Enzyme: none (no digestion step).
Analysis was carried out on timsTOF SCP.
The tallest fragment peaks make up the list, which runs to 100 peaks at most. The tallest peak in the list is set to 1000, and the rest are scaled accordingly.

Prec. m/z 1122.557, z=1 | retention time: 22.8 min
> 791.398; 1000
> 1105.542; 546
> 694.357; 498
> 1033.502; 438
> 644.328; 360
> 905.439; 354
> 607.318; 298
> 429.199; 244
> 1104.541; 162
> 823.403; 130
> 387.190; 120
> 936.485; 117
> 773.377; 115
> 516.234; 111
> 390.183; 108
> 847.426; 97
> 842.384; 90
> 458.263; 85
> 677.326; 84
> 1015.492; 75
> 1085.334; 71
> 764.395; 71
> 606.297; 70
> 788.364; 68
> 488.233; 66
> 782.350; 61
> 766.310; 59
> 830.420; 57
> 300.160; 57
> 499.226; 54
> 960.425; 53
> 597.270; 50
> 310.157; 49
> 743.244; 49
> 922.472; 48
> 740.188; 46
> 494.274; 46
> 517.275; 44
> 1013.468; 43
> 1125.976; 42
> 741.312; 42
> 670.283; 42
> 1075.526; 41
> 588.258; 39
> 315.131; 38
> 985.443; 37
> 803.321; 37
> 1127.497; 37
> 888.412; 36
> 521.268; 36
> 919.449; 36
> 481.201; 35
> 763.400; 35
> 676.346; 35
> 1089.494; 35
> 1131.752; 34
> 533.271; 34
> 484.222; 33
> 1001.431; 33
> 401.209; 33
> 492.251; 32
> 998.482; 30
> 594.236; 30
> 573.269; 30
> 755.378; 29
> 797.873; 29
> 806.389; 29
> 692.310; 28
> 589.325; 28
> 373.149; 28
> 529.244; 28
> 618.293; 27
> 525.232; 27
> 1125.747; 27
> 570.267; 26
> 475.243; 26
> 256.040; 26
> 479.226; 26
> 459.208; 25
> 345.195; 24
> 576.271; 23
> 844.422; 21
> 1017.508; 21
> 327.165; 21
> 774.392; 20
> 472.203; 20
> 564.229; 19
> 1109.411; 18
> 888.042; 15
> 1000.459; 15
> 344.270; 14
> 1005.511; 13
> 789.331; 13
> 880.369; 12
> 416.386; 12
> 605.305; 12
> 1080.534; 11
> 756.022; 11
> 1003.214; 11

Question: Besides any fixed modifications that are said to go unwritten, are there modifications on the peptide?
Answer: None to report.

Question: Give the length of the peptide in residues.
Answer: The peptide has 10 residues.

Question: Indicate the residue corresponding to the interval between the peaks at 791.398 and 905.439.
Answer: The distance between the peaks is 114.041, which fits the residue mass of asparagine (N), 114.043.

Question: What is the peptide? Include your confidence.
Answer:
1. GEIESKFNQA	0.99

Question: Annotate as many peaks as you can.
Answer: 300.160: b(3), 390.183: int. FNQ, 401.209: a(4), 429.199: b(4), 458.263: int. IESK, 459.208: int. EIES, 479.226: y(4), 488.233: a(5), 492.251: int. ESKF, 516.234: b(5), 607.318: y(5), 644.328: b(6), 676.346: y(6)-H2O, 677.326: y(6)-NH3, 694.357: y(6), 763.400: a(7), 773.377: b(7)-H2O, 774.392: b(7)-H2O M+1, 791.398: b(7), 823.403: y(7), 888.412: b(8)-NH3, 905.439: b(8), 919.449: y(8)-NH3, 936.485: y(8), 1005.511: a(9), 1015.492: b(9)-H2O, 1033.502: b(9), 1104.541: p-H2O

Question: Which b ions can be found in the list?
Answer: b3, b4, b5, b6, b7, b8 and b9.